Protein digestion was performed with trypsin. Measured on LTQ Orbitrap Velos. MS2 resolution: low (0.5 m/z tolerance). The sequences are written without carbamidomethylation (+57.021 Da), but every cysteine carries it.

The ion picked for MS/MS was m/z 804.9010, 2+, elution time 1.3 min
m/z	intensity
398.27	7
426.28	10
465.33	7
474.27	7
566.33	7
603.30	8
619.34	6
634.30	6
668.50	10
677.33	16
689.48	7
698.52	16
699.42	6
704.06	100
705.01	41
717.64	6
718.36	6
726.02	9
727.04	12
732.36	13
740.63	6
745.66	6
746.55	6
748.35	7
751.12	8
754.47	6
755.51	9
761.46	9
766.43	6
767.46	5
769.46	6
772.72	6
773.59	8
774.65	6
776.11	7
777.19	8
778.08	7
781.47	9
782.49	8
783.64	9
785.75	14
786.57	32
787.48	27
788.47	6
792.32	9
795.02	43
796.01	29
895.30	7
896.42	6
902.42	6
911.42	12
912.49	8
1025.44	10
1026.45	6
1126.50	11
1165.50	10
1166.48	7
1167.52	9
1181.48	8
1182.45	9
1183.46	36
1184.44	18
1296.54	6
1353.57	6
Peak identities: {"619.34": "y4", "748.35": "y5 +E", "911.42": "y6 +Y", "1025.44": "y7 +N", "1126.50": "y8 +T", "1183.46": "y9 +G", "1296.54": "y10 +L", "1353.57": "y11 +G", "677.33": "y11(2+)", "727.04": "y12(2+) +V", "755.51": "y13(2+) +G", "426.28": "b5", "698.52": "b8 +GTN", "1165.50": "y9-H2O", "668.50": "y11-H2O(2+)", "465.33": "b6-H2O", "566.33": "b7-H2O", "398.27": "a5", "699.42": "b8+i", "912.49": "y6+i", "1026.45": "y7+i", "1184.44": "y9+i"}
Peptide matches:
  VGVGLGTNYEEW(ox)LR, tentative
Precursor neutral mass: 1607.787 Da